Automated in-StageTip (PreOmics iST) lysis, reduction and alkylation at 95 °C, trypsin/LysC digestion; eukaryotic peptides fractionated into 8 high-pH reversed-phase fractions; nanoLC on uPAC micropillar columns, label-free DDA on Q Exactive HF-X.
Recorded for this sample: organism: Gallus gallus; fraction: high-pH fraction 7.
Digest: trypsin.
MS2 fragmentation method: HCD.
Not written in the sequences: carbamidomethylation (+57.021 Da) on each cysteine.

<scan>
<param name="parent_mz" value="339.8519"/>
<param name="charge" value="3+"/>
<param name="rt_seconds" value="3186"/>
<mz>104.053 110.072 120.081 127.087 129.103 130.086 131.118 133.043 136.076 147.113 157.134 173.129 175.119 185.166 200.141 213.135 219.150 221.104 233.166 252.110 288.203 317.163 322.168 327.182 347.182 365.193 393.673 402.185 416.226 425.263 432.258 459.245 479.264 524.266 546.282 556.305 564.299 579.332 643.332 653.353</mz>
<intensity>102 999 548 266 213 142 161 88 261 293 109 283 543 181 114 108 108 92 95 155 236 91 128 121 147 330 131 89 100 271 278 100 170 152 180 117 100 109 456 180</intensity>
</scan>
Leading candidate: HNLPMHLR, probability 0.99
PTMs: none
Calculated monoisotopic mass: 1016.5338 Da
Precursor error: +0.1 ppm
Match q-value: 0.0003
Species: Gallus gallus
Measured neutral mass: 1016.534 Da
Order not fixed by the main ion series: H1-N2
Peaks accounted for: 104.053: imm(M), 110.072: imm(H), 175.119: y1, 213.135: y3++, 252.110: b2, 288.203: y2, 327.182: y5++, 347.182: b3-H2O, 365.193: b3, 425.263: y3, 556.305: y4, 653.353: y5